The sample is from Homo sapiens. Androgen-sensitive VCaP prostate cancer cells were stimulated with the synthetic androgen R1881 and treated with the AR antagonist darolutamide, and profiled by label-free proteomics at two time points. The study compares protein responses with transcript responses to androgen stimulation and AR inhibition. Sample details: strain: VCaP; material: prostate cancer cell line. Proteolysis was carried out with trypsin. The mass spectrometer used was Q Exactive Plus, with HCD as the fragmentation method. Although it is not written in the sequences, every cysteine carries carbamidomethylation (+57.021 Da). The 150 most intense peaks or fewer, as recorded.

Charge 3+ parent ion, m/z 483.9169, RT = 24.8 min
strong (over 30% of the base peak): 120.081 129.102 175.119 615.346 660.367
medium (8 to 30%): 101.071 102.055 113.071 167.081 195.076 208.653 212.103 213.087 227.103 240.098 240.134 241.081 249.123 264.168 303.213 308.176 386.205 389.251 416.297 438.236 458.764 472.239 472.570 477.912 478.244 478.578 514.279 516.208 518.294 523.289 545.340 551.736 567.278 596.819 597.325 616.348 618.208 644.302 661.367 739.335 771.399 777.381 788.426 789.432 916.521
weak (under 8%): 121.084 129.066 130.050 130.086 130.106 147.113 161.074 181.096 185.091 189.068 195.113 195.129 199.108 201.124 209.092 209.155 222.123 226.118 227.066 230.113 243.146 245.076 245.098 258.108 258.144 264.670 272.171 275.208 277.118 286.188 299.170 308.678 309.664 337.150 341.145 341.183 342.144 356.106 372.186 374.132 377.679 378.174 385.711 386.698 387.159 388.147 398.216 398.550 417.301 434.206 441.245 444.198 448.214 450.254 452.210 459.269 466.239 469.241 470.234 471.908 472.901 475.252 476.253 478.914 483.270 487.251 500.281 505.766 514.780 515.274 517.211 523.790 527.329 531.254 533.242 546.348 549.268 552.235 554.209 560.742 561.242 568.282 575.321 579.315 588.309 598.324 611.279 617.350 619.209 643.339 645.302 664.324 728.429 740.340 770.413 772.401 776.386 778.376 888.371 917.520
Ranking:
- QEFEKQDELKR | very high
Modifications: none
Precursor error: +2.0 ppm
Backbone bonds with an ion: 9 of 10
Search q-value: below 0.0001
Observed mass: 1448.729 Da
Order not fixed by the main ion series: Q1-E2
Explained peaks: 101.071 = a1, 102.055 = E immonium, 120.081 = F immonium, 121.084 = F immonium isotope, 175.119 = y1, 208.653 = y3 2+, 209.155 = y3 2+ isotope, 227.066 = int. DE-H2O, 230.113 = a2, 240.098 = b2-H2O, 240.134 = int. EK-H2O, 241.081 = b2-NH3, 245.076 = int. DE, 249.123 = int. EF-CO, 258.108 = b2, 258.144 = int. EK, 264.168 = y4-H2O 2+, 264.670 = y4-H2O 2+ isotope, 277.118 = int. EF, 286.188 = y2-NH3, 303.213 = y2, 372.186 = int. KQD, 385.711 = y6-H2O 2+, 386.205 = y6-NH3 2+, 388.147 = b3-NH3, 398.216 = y9 3+, 398.550 = y9 3+ isotope, 416.297 = y3, 417.301 = y3 isotope, 444.198 = b7-H2O 2+, 450.254 = y7-NH3 2+, 458.764 = y7 2+, 459.269 = y7 2+ isotope, 477.912 = precursor-H2O 3+, 478.244 = precursor-NH3 3+, 478.578 = precursor-NH3 3+ isotope, 478.914 = precursor-NH3 3+ 2nd isotope, 514.279 = y8-H2O 2+, 514.780 = y8-H2O 2+ isotope, 516.208 = b4-H2O, 517.211 = b4-H2O isotope, 523.289 = y8 2+, 523.790 = y8 2+ isotope, 527.329 = y4-H2O, 545.340 = y4, 546.348 = y4 isotope, 588.309 = y9-NH3 2+, 596.819 = y9 2+, 597.325 = y9 2+ isotope, 643.339 = y5-NH3, 644.302 = b5-H2O, 645.302 = b5-H2O isotope, 660.367 = y5, 661.367 = y5 isotope, 770.413 = y6-H2O, 771.399 = y6-NH3, 772.401 = y6-NH3 isotope, 788.426 = y6, 789.432 = y6 isotope, 888.371 = b7-NH3, 916.521 = y7, 917.520 = y7 isotope
Probably co-isolated: ETKPEPM[Oxidation]EEDLPENKK (4+, m/z 483.23): 147.113 = y1, 275.208 = y2, 389.251 = y3, 518.294 = y4, 615.346 = y5, 728.429 = y6